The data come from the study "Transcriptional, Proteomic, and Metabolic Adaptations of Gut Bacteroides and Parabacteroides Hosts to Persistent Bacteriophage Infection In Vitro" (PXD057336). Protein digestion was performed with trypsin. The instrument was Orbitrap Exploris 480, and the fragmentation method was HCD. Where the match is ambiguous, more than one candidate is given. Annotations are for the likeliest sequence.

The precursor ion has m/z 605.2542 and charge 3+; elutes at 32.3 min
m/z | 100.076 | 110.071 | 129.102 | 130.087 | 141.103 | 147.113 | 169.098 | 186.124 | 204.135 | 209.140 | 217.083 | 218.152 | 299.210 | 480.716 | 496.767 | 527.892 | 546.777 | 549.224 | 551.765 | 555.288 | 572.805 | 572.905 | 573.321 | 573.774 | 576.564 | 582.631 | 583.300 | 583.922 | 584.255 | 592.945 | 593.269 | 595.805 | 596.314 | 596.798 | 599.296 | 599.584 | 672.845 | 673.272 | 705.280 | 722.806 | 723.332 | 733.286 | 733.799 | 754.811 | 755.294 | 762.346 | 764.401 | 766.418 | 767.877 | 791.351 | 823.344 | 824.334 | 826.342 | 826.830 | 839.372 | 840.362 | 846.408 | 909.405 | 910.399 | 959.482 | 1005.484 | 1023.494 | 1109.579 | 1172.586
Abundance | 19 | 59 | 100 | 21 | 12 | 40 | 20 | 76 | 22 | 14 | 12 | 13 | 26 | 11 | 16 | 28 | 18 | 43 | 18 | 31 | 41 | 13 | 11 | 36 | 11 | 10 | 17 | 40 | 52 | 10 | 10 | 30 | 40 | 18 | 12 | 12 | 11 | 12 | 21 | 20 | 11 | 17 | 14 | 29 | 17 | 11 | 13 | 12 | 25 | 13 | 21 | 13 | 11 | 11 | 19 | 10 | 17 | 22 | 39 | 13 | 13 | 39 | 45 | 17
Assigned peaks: 110.071 H immonium | 129.102 y1-H2O | 130.087 y1-NH3 | 141.103 a2 | 147.113 y1 | 169.098 b2 | 218.152 y2 | 549.224 y14+++ | 572.905 y15+++ | 583.922 precursor-CH4SO+++ | 584.255 precursor-CH4SO+++ isotope | 599.584 precursor-NH3+++ | 673.272 y12-CH4SO++ | 705.280 y12++ | 722.806 y13-CH4SO++ | 733.286 b13++ | 754.811 y13++ | 762.346 y7-CH4SO | 823.344 y14++ | 826.342 y7
Top hit: PAHVDSEDHM[+15.9949]ESNMAK
ID confidence: 75%
Alternative assignments: PAHVDSEDHMESNM[+15.9949]AK [5%]